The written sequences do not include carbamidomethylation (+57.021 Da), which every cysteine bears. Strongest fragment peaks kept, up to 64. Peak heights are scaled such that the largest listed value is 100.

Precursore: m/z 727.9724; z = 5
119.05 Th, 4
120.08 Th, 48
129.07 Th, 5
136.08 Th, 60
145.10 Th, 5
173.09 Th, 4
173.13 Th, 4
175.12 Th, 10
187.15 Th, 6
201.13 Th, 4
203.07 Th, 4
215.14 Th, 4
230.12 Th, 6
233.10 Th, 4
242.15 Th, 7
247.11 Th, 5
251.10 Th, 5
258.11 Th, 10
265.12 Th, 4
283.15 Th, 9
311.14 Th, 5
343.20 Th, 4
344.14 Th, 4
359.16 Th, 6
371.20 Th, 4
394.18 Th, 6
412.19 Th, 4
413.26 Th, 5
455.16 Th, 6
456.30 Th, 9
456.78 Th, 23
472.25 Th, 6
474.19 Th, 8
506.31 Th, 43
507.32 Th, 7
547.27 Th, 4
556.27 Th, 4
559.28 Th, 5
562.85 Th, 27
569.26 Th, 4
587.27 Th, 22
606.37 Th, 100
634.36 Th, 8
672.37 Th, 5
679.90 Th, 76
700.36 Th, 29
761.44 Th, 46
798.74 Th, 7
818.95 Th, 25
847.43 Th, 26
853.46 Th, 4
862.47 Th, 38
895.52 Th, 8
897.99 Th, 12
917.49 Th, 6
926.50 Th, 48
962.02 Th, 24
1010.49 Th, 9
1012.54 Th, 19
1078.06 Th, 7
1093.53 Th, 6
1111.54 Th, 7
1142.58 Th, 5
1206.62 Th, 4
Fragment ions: 175.12 is y1 | 456.30 is y4 | 413.26 is y7 2+ | 456.78 is y8 2+ | 506.31 is y9 2+ | 562.85 is y10 2+ | 606.37 is y11 2+ | 679.90 is y12 2+ | 761.44 is y13 2+ | 818.95 is y14 2+ | 862.47 is y15 2+ | 897.99 is y16 2+ | 926.50 is y17 2+ | 962.02 is y18 2+ | 1012.54 is y19 2+ | 1078.06 is y20 2+ | 1142.58 is y21 2+ | 1206.62 is y22 2+ | 359.16 is b3 | 474.19 is b4 | 587.27 is b5 | 700.36 is b6 | 847.43 is b7 | 1010.49 is b8 | 1111.54 is b9 | 556.27 is b9 2+ | 895.52 is y8-NH3 | 853.46 is y15-H2O 2+ | 917.49 is y17-H2O 2+ | 569.26 is b5-H2O | 1093.53 is b9-H2O | 547.27 is b9-H2O 2+ | 559.28 is a5 | 129.07 is internal AG | 145.10 is internal TA-CO | 173.09 is internal TA | 173.13 is internal SL-CO | 187.15 is internal TL-CO | 201.13 is internal SL | 203.07 is internal SD | 215.14 is internal TL | 230.12 is internal TAG | 233.10 is internal MT | 242.15 is internal LQ | 247.11 is internal YT-H2O | 258.11 is internal QE | 265.12 is internal YT | 283.15 is internal FY-CO | 311.14 is internal FY | 343.20 is internal TLQ | 371.20 is internal LQE | 394.18 is internal FYT-H2O | 412.19 is internal FYT | 472.25 is internal KDDI | 120.08 is F immonium | 136.08 is Y immonium
Best match: DKDDILFYTLQEMTAGASDYFSLVSVNRPALR, confident, 99%
Formula: C162H251N41O52S | Bond coverage: 25 of 31 | Species: Homo sapiens | Measured neutral mass: 3634.826 Da | Order not shown by the fragments: D1-D3, V26-R28, P29-L31

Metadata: Source species: Homo sapiens. Cleaved with trypsin. Note that fragmentation was by HCD.